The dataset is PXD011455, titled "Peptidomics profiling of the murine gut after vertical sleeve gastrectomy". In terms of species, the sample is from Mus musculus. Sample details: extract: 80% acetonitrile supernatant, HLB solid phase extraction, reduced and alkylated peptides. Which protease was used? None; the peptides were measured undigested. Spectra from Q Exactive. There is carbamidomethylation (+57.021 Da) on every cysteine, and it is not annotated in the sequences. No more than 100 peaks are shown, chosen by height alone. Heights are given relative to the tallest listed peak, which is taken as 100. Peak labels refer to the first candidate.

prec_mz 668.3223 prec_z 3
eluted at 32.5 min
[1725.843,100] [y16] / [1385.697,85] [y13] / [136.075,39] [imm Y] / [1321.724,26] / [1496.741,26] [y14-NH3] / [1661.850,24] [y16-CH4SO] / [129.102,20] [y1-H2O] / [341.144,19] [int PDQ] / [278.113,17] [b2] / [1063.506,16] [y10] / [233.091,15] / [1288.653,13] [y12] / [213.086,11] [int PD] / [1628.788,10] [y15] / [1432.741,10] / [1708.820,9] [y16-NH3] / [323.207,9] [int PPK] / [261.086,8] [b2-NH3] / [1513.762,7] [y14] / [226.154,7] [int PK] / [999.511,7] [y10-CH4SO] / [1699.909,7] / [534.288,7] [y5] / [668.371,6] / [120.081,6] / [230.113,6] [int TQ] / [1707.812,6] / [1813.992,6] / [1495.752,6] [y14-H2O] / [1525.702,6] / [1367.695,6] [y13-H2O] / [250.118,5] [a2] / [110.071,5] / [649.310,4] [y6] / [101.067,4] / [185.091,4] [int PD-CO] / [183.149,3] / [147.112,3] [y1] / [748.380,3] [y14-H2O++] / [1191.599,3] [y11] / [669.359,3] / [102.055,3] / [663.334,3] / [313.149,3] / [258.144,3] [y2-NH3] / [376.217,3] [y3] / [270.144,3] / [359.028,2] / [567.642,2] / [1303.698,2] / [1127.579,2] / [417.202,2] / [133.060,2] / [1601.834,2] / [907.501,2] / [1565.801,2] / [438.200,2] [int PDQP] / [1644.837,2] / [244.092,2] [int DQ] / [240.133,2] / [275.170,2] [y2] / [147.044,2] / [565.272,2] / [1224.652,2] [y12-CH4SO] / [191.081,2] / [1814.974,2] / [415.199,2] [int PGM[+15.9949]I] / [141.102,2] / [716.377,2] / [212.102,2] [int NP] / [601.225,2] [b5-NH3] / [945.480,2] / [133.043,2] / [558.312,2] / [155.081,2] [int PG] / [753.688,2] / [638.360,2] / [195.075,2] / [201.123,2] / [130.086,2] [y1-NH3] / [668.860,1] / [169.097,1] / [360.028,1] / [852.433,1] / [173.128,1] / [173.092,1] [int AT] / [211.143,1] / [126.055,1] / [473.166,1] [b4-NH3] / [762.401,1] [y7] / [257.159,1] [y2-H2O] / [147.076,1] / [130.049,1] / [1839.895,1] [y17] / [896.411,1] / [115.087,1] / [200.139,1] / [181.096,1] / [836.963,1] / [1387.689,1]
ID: YNPDQPPKPGM[+15.9949]IDSATQK [0.95]
Mods: oxidation on M11 | Chemical formula: C86H135N23O30S | Monoisotopic mass: 2001.9466 Da | Explained intensity: 73% | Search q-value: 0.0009 | From protein: Fibrinogen gamma chain (Fgg, Q8VCM7) | Residues: 93-110 | Neutral mass: 2001.945 Da | Order taken from the database: P9-M11, S14-A15